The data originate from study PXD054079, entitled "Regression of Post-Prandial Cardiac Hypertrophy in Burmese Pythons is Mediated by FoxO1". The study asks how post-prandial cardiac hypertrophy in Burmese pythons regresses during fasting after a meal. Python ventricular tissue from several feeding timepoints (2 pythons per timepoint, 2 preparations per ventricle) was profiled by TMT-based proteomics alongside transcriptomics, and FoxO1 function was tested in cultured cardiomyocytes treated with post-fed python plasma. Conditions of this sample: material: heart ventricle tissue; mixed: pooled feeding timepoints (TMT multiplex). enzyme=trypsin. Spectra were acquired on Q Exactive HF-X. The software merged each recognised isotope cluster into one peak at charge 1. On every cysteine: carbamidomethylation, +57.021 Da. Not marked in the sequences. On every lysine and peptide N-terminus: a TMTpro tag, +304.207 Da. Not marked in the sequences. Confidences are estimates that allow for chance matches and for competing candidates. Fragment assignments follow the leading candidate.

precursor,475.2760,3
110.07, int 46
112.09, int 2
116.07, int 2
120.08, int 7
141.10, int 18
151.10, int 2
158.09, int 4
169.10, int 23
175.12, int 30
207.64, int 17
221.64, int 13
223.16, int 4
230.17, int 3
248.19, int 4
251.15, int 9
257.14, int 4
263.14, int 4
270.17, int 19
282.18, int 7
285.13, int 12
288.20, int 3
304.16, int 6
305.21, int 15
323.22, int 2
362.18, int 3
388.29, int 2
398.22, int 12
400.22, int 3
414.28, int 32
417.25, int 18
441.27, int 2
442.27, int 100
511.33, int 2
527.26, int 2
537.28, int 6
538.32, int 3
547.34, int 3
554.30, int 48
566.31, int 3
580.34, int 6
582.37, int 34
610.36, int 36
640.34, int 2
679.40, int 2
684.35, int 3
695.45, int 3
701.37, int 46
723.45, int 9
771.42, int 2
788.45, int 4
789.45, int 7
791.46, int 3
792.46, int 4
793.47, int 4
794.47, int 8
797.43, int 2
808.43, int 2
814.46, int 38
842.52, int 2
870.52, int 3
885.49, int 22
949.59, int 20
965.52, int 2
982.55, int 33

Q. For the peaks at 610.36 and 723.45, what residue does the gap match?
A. The observed gap, 113.09, agrees with the residue mass of leucine or isoleucine (L/I), 113.08.

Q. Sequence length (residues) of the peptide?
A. 9 residues.

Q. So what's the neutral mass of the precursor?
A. 1422.806 Da, where the mass equals 3 times (m/z − 1.00728).

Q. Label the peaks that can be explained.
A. 110.07 H immonium, 112.09 R-NH3 immonium, 120.08 F immonium, 141.10 internal PA-CO, 158.09 y1-NH3, 169.10 internal PA, 175.12 y1, 221.64 b1 2+, 223.16 internal HL-CO, 251.15 internal HL, 257.14 internal FH-CO, 270.17 b2 2+, 282.18 internal PAL, 285.13 internal FH, 304.16 y2, 305.21 cleaved tag, 398.22 internal LFH, 400.22 y3-NH3, 414.28 a1, 417.25 y3, 442.27 b1, 511.33 a2, 527.26 internal FHLE, 537.28 y4-NH3, 554.30 y4, 566.31 internal PALFH, 582.37 a3, 610.36 b3, 684.35 y5-NH3, 695.45 a4, 701.37 y5, 723.45 b4, 797.43 y6-NH3, 814.46 y6, 842.52 a5, 870.52 b5, 885.49 y7, 965.52 y8-NH3, 982.55 y8

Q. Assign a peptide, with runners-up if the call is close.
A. HPALFHLER
Probability: 99%